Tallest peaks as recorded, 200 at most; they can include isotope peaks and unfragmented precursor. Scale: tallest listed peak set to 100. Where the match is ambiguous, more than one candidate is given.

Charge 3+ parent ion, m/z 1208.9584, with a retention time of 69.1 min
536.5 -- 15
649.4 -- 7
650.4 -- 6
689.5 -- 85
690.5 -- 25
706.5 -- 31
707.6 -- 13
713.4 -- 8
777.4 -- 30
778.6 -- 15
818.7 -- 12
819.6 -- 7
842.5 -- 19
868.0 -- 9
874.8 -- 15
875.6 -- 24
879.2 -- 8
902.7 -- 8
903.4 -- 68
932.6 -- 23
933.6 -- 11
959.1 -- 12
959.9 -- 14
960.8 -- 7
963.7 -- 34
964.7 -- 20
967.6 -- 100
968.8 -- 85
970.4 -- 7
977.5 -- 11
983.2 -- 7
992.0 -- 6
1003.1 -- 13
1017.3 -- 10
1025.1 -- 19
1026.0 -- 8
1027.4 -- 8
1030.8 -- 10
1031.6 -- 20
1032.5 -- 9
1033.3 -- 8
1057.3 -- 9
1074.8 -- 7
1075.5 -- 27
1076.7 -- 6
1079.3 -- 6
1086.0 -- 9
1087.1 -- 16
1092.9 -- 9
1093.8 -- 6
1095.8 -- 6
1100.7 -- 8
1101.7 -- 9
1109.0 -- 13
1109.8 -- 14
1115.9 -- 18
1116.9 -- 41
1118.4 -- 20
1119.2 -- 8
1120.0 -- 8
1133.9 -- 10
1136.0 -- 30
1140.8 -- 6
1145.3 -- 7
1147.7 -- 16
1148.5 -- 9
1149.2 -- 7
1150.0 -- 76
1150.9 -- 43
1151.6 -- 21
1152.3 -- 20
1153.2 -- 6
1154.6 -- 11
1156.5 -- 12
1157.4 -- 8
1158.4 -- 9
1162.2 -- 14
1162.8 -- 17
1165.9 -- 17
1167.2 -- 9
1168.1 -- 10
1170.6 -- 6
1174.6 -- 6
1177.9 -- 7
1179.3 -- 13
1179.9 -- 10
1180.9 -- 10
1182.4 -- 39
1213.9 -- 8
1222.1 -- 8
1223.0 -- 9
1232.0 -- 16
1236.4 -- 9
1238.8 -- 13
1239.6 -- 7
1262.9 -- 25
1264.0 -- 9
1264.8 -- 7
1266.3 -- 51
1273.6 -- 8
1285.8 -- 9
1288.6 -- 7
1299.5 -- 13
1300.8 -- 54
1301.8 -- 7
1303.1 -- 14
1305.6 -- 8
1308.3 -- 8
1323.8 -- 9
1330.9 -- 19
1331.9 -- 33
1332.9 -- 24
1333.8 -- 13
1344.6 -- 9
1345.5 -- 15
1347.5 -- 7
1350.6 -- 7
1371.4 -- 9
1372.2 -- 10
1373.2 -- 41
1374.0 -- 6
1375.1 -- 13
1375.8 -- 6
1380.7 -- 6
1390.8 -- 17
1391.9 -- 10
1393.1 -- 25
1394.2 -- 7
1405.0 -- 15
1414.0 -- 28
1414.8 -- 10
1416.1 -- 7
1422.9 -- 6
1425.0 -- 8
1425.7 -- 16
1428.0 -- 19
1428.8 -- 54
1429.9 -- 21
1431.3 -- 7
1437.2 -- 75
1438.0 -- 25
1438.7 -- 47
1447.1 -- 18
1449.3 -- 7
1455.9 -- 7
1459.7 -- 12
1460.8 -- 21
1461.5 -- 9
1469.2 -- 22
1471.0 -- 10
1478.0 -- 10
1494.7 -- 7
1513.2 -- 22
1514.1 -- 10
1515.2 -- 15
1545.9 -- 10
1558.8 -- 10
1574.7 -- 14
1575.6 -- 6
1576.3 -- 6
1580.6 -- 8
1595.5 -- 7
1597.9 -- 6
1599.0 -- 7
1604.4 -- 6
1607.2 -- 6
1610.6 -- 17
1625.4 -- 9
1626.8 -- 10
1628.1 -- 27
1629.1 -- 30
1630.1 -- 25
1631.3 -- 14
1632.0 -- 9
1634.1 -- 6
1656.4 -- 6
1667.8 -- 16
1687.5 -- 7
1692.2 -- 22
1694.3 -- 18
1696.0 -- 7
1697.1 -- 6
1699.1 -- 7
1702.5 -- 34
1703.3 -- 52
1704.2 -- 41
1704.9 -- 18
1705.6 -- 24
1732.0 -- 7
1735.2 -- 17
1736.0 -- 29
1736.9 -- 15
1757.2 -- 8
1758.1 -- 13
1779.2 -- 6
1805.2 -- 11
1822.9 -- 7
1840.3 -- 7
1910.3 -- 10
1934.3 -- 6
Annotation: y2+ +C[Carbamidomethyl]K[TMT6plex] 536.5 | y3+ +L 649.4 | y4+ +G 706.5 | y5+ +A 777.4 | y6+ +W 963.7 | y8+ +GE 1150.0 | y9+ +L 1262.9 | y10+ +Q 1390.8 | y12+ +GK[TMT6plex] 1805.2 | y12++ 903.4 | y13+ +E 1934.3 | y13++ 967.6 | y14++ +D 1025.1 | y20++ 1347.5 | y21++ +G 1375.8 | b4+ 689.5 | b5+ +E 818.7 | b6+ +G 875.6 | b7+ +G 932.6 | b8+ +V 1031.6 | b11+ +SLV 1330.9 | b18++ 1182.4 | b19++ +L 1238.8 | b21++ +GE 1331.9 | b22++ +W 1425.0 | b26++ 1625.4 | b4+ 13C 690.5 | y4+ 13C 707.6 | y5+ 13C 778.6 | b5+ 13C 819.6 | b7+ 13C 933.6 | y6+ 13C 964.7 | b8+ 13C 1032.5 | y8+ 13C 1150.9 | y9+ 13C 1264.0 | y10+ 13C 1391.9
Peptide: [TMT6plex]-ALC[Carbamidomethyl]DEGGVSLVM[Oxidation]VDEGK[TMT6plex]QLGEWAGLC[Carbamidomethyl]K[TMT6plex], 99%
Chemical formula: C148[13C]12H261N36[15N]3O49S3; Mass error: -2.0 ppm; Taxon: Pelagomonas calceolata; Precursor neutral mass: 3623.853 Da

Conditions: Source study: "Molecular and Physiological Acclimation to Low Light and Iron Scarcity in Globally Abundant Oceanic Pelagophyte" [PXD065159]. Taxonomy: Pelagomonas calceolata. Conditions of this sample: strain: CCMP1756; material: cells; medium: Aquil synthetic seawater; mixed conditions: iron replete, deplete and resupply at high and low light, day and night, plus pooled reference; fraction: 10. Proteolysis was carried out with trypsin. Peptides were fragmented with CID and the spectra were recorded on LTQ Orbitrap Velos. Fragment m/z values are accurate only to about 0.5.